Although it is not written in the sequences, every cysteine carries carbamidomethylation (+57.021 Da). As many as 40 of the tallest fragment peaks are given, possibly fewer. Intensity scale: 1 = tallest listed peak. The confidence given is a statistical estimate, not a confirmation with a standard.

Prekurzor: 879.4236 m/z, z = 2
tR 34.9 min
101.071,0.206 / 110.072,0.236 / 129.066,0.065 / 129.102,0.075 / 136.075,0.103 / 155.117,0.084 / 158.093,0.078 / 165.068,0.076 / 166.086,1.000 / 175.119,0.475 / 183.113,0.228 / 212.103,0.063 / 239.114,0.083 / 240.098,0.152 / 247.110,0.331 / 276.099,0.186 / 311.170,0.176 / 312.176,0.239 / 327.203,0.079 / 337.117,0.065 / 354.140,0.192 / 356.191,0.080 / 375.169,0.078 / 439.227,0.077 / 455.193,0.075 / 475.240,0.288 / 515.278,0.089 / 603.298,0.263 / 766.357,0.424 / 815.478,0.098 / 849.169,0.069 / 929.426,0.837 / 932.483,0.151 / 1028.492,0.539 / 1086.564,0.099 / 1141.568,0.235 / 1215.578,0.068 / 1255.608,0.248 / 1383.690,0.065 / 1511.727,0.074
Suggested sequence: VM[+15.9949]QQNLVYYQYHR - high, 99%
Molecular formula: C79H116N22O22S
Calculated mass: 1756.8355 Da
Precursor error: -1.6 ppm
Matched intensity: 70%
Bonds covered: 11 of 12
Measured neutral mass: 1756.833 Da
Order taken from the database: V1-M2
Labelled peaks:
929.426 y6
1028.492 y7
175.119 y1
766.357 y5
247.110 b2
475.240 y3
603.298 y4
1255.608 y9
312.176 y2
110.072 immonium H
1141.568 y8
183.113 b2-CH4SO
101.071 immonium Q
276.099 int. M[+15.9949]Q
311.170 b3-CH4SO
136.075 immonium Y
356.191 int. QNL
327.203 int. NLV
375.169 b3
158.093 y1-NH3
439.227 b4-CH4SO
455.193 int. YYQ
1511.727 y11
1383.690 y10

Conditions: The material is from Homo sapiens. Experimental condition: strain: HUVEC (primary human umbilical vein endothelial cells); material: endothelial cells; treatment: interleukin 1-beta; extract: cytoplasmic fraction; method: Q Exactive, data-dependent acquisition, label-free. The proteins had been digested by trypsin. Which fragmentation method? HCD.